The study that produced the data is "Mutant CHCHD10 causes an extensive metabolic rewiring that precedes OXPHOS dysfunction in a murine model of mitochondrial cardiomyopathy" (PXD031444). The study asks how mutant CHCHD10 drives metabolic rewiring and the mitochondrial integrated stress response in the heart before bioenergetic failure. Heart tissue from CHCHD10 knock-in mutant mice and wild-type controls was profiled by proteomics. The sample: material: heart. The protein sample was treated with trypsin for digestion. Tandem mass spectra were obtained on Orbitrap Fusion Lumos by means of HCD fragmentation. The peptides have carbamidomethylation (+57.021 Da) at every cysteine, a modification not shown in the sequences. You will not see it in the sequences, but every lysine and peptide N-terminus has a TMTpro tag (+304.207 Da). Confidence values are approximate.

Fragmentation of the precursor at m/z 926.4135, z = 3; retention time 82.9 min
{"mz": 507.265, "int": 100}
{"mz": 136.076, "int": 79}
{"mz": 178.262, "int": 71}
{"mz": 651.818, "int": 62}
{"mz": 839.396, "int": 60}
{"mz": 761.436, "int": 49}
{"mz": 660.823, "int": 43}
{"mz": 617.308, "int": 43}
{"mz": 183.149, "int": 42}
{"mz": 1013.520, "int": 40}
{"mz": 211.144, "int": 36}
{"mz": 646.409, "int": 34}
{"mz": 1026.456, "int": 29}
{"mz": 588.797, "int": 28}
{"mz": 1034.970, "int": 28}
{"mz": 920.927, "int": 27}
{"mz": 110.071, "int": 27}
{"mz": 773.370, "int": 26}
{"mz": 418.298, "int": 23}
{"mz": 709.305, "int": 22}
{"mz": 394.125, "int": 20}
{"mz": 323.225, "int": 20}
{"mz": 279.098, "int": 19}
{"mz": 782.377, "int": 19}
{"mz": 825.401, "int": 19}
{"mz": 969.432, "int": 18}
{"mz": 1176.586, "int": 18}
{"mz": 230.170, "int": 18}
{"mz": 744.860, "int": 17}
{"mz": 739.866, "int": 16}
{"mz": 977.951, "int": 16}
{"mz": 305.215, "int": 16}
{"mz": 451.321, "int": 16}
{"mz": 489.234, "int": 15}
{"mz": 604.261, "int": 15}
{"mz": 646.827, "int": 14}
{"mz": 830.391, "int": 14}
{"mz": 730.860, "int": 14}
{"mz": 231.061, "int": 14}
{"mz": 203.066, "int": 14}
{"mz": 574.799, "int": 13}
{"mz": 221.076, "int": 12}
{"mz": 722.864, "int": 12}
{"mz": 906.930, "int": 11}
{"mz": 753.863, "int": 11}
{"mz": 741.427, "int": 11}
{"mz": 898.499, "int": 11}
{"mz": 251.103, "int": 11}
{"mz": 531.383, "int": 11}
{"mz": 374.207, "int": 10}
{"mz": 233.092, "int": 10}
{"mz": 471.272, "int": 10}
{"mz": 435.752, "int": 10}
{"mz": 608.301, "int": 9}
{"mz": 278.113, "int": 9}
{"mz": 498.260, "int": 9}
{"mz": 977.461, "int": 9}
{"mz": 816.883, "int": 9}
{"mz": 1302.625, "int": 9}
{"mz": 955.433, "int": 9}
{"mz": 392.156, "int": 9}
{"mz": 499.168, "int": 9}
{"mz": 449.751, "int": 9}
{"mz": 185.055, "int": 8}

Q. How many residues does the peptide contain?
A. Number of residues: 21.

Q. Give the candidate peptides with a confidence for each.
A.
1. LLDDHDYGSWGNYNNPLYDDS: firm

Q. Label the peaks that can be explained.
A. {"110.071": "imm H", "136.076": "imm Y", "183.149": "internal PL-CO", "203.066": "y2-H2O+", "211.144": "internal PL", "221.076": "y2+", "231.061": "internal DD", "251.103": "internal DY-CO", "278.113": "internal NY", "279.098": "internal DY", "305.215": "whole tag", "374.207": "internal PLY", "392.156": "internal NYN", "394.125": "internal YDD", "418.298": "b1+", "449.751": "b5++", "489.234": "internal PLYD", "498.260": "b6-H2O++", "499.168": "y4+", "507.265": "b6++", "531.383": "b2+", "588.797": "b7++", "604.261": "internal PLYDD", "608.301": "b8-H2O++", "617.308": "b8++", "646.409": "b3+", "651.818": "b9-H2O++", "660.823": "b9++", "709.305": "y6+", "744.860": "b10-H2O++", "753.863": "b10++", "761.436": "b4+", "773.370": "b11-H2O++", "782.377": "b11++", "830.391": "b12-H2O++", "839.396": "b12++", "898.499": "b5+", "920.927": "b13++", "969.432": "b14-NH3++", "977.951": "b14++", "1013.520": "b6+", "1026.456": "b15-NH3++", "1034.970": "b15++", "1176.586": "b7+", "1302.625": "b9-H2O+"}